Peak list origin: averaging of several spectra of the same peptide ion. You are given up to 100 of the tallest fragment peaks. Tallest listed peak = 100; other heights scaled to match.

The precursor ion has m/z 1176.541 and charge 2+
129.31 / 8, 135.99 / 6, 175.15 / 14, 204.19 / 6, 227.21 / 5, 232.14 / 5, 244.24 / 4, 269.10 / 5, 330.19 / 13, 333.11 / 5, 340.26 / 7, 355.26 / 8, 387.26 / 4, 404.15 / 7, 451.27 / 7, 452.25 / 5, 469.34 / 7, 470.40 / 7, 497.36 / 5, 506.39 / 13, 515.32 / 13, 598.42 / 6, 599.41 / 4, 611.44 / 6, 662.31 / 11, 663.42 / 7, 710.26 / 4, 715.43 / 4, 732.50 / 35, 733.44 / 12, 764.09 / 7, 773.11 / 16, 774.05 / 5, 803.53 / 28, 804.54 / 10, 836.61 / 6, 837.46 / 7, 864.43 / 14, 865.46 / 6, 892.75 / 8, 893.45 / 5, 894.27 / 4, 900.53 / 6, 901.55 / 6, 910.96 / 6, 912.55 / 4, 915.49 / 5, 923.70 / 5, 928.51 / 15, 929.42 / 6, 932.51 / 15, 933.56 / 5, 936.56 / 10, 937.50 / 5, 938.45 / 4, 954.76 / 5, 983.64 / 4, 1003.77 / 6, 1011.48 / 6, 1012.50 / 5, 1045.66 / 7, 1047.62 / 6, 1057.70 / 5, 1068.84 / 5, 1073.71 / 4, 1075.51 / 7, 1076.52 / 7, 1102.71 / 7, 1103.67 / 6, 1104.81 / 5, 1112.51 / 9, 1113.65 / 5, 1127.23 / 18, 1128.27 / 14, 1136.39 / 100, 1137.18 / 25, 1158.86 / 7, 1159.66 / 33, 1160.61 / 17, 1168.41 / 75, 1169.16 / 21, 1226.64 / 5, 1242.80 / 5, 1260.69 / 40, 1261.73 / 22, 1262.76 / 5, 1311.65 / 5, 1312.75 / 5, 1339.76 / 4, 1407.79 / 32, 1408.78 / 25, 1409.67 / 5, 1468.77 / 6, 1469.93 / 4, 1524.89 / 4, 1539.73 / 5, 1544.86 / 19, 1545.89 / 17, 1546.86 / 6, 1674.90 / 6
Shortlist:
- QAM[Oxidation]GQFEHFTGGIEAPESLMR, probability 99%
Molecular formula: C101H154N28O33S2
Calculated monoisotopic mass: 2351.0675 Da
Bond coverage: 14 of 20
Ion assignments:
  175.15 y_1
  506.39 y_4
  732.50 y_6
  803.53 y_7
  932.51 y_8
  1045.66 y_9
  1102.71 y_10
  1159.66 y_11
  1260.69 y_12
  1407.79 y_13
  1544.86 y_14
  773.11 y_14^2
  837.46 y_15^2
  1112.51 y_20^2
  404.15 b_4
  715.43 y_6-NH3
  915.49 y_8-NH3
  330.19 b_3-NH3
  387.26 b_4-NH3
  515.32 b_5-NH3
  662.31 b_6-NH3
  928.51 b_8-NH3
  1075.51 b_9-NH3
  733.44 y_6 iso1
  804.54 y_7 iso1
  929.42 b_8-NH3 iso1
  933.56 y_8 iso1
  1103.67 y_10 iso1
  1160.61 y_11 iso1
  1261.73 y_12 iso1
  1408.78 y_13 iso1
  1545.89 y_14 iso1

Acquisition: The sample under study is from Zea mays. Acquired with HCD fragmentation. Fragments were measured at unit resolution, so match them within 0.5 m/z.